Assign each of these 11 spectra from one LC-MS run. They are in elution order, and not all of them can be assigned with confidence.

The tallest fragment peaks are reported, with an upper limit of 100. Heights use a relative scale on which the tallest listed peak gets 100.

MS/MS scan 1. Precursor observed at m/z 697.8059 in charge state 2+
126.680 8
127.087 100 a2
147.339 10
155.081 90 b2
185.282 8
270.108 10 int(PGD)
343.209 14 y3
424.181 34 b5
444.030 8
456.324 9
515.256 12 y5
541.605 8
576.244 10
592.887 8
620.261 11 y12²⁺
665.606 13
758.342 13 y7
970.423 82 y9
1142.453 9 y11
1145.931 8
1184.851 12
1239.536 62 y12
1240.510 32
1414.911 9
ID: GPPGDPDQN[+0.9840]GDAPR via the M+1 peak
Chance of being right: 0.55

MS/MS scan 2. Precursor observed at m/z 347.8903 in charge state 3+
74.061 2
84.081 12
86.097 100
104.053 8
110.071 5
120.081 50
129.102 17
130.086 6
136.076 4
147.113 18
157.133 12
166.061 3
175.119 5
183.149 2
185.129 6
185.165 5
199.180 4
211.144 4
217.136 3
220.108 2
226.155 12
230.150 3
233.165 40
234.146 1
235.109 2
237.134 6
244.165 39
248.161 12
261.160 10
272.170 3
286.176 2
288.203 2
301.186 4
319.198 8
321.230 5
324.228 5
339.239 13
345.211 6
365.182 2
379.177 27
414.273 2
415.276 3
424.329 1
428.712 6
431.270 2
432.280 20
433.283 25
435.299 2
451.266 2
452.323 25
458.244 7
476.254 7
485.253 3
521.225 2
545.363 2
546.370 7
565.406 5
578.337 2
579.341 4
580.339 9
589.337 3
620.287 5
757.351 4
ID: unknown

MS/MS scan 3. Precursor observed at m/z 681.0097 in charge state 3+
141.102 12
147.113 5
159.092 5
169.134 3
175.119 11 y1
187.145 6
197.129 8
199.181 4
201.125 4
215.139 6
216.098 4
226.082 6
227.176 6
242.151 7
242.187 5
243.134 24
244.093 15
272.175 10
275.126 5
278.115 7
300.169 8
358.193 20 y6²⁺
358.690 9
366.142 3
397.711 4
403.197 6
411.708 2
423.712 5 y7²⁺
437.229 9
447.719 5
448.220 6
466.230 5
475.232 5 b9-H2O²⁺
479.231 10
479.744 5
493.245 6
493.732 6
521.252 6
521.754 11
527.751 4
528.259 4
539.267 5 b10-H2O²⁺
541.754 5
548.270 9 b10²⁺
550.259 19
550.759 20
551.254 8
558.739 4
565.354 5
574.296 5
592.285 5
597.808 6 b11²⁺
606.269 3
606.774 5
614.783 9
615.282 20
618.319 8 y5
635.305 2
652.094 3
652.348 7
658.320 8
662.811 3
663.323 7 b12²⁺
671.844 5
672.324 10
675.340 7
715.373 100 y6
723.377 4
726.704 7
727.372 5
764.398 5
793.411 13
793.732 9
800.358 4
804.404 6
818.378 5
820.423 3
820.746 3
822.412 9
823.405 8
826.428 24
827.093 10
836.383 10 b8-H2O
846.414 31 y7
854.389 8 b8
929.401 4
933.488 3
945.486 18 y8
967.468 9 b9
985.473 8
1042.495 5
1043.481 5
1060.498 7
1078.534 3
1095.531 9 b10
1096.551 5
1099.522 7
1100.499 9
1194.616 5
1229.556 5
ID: EDKPEGPTLQVMPSEQVR via the M+1 peak
Chance of being right: 0.90
Modifications: none
Matched intensity: 31%
Protein match: Eukaryotic translation initiation factor 3 subunit A (PSYICH_LOCUS3804, A0A9P0CN51)
Location: 504-521
Species: Psylliodes chrysocephalus
Stretches of unproven order: E1-T8, S14-V17

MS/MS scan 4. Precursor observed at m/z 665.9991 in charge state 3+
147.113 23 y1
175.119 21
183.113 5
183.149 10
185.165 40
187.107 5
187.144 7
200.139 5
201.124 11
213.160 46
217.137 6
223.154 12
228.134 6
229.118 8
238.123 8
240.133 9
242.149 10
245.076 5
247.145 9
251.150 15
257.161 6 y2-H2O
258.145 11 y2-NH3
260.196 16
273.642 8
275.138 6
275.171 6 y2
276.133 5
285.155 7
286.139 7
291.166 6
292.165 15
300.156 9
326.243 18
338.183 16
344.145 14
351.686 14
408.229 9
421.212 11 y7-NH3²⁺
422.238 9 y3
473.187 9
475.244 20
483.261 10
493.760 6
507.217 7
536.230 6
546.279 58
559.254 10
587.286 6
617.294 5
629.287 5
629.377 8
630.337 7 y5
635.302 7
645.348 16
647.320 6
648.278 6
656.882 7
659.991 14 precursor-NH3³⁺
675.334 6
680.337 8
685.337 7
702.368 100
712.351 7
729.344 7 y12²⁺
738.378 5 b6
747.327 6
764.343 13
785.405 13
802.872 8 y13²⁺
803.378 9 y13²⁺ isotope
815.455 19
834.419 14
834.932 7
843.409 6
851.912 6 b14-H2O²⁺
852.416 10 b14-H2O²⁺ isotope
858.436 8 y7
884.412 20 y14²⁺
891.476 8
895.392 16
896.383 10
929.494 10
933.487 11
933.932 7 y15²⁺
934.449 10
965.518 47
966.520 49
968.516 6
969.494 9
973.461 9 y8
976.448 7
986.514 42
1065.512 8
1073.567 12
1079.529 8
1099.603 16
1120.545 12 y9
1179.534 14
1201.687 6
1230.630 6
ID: KVYFAEHFDDLAHFQK via the M+1 peak
Chance of being right: 0.90
Modifications: none
Matched intensity: 15%
Protein match: Calnexin (PSYICH_LOCUS1713, A0A9P0CJI2)
Location: 52-67
Species: Psylliodes chrysocephalus
Stretches of unproven order: A5-E6, D10-L11, A12-H13

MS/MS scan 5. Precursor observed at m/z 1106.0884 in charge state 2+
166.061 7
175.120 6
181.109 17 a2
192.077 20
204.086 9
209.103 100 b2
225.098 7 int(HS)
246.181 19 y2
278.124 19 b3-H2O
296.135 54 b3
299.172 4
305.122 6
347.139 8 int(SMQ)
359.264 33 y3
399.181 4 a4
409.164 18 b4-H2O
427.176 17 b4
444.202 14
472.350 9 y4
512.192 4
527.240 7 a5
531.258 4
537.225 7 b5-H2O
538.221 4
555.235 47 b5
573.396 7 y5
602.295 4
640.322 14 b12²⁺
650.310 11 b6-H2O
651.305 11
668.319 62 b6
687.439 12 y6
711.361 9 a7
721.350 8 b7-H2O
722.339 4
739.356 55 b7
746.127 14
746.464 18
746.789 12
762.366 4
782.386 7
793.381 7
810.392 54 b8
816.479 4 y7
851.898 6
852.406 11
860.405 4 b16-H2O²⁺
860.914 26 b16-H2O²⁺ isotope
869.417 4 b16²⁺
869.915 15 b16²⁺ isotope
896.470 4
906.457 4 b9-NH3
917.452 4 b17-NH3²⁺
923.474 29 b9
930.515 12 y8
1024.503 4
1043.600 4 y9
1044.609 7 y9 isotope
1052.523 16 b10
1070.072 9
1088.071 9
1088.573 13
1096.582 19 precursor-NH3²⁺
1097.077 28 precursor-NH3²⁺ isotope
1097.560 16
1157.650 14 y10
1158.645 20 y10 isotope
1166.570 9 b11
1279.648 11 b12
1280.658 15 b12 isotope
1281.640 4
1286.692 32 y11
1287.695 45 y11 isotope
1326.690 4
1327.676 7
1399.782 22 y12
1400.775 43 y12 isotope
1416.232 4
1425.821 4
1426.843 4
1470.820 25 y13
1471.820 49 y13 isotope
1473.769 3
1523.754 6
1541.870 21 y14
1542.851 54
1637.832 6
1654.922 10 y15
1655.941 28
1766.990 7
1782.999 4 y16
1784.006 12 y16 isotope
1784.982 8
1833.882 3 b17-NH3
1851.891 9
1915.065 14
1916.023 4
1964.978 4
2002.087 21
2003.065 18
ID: AHSMQLAAIENLNENTILVK via the M+2 peak
Chance of being right: 0.99
Modifications: none
Matched intensity: 72%
Protein match: C-type lectin domain-containing protein (PSYICH_LOCUS2808, A0A9P0G962)
Location: 57-76
Species: Psylliodes chrysocephalus
Stretches of unproven order: A1-H2, V19-K20

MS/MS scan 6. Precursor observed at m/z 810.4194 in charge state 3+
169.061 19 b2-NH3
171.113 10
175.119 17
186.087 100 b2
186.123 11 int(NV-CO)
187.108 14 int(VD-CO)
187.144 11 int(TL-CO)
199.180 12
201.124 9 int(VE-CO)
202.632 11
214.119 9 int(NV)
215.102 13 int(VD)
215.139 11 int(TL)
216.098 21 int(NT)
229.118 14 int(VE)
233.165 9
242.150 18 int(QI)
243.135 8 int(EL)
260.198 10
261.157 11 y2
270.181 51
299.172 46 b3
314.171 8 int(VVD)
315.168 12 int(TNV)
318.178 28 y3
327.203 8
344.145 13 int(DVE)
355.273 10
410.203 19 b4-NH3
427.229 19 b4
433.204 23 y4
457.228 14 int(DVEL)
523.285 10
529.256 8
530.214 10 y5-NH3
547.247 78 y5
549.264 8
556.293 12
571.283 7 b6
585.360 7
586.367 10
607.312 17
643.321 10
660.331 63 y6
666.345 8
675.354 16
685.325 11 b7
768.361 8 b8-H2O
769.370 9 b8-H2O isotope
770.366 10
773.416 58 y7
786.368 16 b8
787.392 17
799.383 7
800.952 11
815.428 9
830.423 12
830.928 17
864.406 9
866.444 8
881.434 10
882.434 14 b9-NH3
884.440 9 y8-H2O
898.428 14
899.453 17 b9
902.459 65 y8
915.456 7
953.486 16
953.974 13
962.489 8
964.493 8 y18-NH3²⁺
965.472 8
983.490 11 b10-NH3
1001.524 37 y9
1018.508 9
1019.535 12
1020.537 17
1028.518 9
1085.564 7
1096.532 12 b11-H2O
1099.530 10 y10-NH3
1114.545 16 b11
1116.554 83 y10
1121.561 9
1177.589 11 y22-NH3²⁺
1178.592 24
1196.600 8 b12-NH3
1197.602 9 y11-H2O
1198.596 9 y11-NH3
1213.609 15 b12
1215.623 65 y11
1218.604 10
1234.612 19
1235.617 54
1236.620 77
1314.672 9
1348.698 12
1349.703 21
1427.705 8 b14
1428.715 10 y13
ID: GQIQGSNTLTNVVDVELINDGNK via the M+1 peak
Chance of being right: 0.99
Modifications: none
Matched intensity: 62%
Protein match: Acetyl-CoA carboxylase (PSYICH_LOCUS350, A0A9P0CJ11)
Location: 730-752
Species: Psylliodes chrysocephalus
Stretches of unproven order: G1-Q2, G5-S6, N22-K23

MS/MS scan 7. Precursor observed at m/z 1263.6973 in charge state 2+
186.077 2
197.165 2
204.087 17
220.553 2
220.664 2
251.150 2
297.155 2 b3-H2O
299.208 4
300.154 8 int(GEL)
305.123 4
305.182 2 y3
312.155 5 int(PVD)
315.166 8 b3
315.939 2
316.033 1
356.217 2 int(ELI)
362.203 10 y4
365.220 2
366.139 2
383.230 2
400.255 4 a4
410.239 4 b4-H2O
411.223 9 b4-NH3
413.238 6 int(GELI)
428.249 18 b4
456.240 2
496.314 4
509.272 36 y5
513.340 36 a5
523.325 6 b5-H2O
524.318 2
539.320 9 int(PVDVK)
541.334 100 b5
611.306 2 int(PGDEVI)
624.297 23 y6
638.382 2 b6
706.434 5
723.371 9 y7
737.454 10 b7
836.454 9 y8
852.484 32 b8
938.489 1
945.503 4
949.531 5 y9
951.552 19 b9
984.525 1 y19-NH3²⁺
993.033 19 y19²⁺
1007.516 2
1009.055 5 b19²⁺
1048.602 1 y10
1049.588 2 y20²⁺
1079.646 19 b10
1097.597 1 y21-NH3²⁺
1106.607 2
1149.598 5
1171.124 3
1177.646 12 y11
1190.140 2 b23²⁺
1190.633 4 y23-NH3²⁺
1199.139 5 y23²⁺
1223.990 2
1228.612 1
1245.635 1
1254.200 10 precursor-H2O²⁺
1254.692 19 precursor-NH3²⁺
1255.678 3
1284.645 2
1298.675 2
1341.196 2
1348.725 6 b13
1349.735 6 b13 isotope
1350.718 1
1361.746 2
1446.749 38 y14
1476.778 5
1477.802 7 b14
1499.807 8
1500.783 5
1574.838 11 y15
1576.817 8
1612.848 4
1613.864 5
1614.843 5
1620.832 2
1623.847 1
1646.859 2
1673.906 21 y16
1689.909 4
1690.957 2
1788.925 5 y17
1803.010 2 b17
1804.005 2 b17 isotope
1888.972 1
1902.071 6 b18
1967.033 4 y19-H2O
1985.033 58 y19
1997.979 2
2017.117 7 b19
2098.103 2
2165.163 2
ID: KGELIPVDVKPGDEVILVDFGGTK via the M+1 peak
Chance of being right: 0.99
Modifications: none
Matched intensity: 82%
Protein match: 10 kDa heat shock protein, mitochondrial (PSYICH_LOCUS2391, A0A9P0CMZ6)
Location: 63-86
Species: Psylliodes chrysocephalus
Stretches of unproven order: G2-E3, P11-D13, G22-T23

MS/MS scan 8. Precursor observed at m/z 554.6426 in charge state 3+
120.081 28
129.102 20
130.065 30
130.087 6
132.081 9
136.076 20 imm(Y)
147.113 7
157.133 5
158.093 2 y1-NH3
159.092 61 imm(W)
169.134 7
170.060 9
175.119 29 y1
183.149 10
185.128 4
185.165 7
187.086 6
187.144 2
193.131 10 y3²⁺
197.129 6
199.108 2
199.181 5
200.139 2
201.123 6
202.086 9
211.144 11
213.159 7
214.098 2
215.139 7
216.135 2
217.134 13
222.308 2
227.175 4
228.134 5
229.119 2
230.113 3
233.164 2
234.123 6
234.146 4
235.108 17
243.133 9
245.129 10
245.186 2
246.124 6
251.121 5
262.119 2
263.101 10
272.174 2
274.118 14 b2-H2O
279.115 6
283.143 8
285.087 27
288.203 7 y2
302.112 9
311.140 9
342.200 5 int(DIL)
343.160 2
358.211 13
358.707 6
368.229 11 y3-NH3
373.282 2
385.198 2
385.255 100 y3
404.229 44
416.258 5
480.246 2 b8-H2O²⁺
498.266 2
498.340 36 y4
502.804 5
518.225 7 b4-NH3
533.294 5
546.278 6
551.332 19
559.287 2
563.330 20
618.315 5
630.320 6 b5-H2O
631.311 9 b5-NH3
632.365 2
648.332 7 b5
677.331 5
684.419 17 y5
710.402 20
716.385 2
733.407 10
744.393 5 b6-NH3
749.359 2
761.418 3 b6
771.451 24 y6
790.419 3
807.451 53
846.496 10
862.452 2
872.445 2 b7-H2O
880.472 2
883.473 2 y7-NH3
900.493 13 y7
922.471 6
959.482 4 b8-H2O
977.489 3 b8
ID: QYKDILESWIPIR via the M+1 peak
Chance of being right: 0.99
Modifications: none
Matched intensity: 39%
Protein match: NADH dehydrogenase [ubiquinone] 1 subunit C2 (PSYICH_LOCUS5992, A0A9P0GCW5)
Location: 107-119
Species: Psylliodes chrysocephalus
Stretches of unproven order: Q1-I5

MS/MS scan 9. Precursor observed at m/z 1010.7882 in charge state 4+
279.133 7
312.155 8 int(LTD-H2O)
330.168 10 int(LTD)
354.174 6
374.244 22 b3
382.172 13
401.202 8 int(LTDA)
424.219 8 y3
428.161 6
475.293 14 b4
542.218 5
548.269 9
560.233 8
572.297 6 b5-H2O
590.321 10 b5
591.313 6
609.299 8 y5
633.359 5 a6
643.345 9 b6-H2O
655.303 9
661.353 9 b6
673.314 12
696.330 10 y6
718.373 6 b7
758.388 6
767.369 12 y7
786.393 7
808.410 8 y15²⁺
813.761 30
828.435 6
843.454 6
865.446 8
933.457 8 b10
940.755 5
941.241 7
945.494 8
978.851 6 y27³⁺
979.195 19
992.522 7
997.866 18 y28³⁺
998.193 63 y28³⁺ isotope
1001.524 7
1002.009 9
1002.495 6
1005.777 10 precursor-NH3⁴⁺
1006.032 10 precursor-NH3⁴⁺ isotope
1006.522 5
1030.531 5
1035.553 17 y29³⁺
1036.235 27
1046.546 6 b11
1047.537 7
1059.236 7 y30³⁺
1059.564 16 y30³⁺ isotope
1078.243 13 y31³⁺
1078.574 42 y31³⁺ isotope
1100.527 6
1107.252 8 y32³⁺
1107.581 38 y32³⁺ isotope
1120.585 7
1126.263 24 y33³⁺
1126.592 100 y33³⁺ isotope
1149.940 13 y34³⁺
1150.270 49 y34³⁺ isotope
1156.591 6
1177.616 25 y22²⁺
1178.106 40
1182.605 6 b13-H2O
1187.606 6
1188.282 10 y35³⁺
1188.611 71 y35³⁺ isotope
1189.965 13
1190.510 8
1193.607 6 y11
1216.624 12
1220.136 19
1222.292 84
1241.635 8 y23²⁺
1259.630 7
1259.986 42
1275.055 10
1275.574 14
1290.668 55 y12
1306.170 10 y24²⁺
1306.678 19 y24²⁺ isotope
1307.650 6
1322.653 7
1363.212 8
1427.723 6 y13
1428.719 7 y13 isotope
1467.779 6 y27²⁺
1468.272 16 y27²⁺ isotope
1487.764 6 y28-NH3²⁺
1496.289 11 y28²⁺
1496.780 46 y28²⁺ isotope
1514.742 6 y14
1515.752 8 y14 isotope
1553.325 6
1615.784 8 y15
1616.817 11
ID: FLLTDAGSGAIGPIIEKPNETAIITSHPAELIASGQYNK via the M+3 peak
Chance of being right: 0.55
Close rivals: FLLTDAGSGAIGPIIEKPN[+0.9840]ETAIITSHPAELIASGQYNK via the M+2 peak (confidence 0.45)
The extra dalton could be deamidation or an isotope peak.
Protein match: Carboxylesterase type B domain-containing protein (PSYICH_LOCUS10710, A0A9P0D2I1)
Location: 267-305
Species: Psylliodes chrysocephalus

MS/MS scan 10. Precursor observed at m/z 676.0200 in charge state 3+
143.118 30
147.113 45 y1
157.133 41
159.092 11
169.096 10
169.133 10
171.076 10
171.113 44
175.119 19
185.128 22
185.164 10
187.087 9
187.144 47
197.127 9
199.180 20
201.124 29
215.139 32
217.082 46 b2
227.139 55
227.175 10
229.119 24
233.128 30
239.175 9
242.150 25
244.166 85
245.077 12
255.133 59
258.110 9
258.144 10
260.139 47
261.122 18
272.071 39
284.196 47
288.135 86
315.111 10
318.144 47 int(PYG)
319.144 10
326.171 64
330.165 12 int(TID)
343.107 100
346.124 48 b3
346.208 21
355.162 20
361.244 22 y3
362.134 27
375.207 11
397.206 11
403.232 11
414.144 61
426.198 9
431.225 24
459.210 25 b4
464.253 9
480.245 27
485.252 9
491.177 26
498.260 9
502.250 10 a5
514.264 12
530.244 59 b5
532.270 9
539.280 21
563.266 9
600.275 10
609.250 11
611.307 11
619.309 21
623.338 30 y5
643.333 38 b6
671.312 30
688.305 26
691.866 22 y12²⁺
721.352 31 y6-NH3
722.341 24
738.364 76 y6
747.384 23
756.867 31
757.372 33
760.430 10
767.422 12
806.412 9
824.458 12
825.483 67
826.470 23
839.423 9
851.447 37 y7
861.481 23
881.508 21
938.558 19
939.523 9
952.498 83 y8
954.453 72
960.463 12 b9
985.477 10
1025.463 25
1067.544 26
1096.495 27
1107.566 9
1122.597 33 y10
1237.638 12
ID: TDEIAIPYGITIDFDTLK via the M+1 peak
Chance of being right: 0.99
Modifications: none
Matched intensity: 25%
Protein match: Glycine--tRNA ligase (PSYICH_LOCUS5758, A0A9P0CVW5)
Location: 666-683
Species: Psylliodes chrysocephalus
Stretches of unproven order: T1-D2, P7-Y8, F14-D15, T16-L17

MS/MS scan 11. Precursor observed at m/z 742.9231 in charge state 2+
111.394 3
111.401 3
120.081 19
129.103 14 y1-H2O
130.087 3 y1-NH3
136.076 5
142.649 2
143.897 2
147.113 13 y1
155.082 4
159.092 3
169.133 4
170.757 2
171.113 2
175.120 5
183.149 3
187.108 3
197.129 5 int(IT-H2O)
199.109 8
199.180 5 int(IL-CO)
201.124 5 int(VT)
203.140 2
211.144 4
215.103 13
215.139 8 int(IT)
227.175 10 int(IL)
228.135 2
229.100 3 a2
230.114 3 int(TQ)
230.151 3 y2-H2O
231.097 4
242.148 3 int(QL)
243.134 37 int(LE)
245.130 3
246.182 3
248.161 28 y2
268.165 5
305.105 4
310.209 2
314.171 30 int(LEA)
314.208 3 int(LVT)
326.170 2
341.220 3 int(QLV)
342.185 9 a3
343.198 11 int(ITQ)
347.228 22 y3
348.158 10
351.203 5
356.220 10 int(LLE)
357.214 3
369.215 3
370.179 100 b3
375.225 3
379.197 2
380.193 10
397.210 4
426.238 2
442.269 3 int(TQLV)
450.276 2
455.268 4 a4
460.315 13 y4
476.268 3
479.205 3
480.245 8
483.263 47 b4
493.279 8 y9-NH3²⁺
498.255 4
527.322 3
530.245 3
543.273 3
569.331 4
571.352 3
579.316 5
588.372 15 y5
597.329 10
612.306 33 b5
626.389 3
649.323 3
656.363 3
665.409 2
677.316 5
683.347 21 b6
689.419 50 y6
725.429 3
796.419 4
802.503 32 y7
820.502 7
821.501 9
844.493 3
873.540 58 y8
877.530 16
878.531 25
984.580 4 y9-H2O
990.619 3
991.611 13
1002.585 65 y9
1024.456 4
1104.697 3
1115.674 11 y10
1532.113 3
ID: C[+39.9949]ILLEAITQLVTK
Chance of being right: 0.70

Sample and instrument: Material from Psylliodes chrysocephalus was analysed. Sample details: material: whole body, adult females (pool of 4). Protease: trypsin. Data were collected with HCD fragmentation on Q Exactive.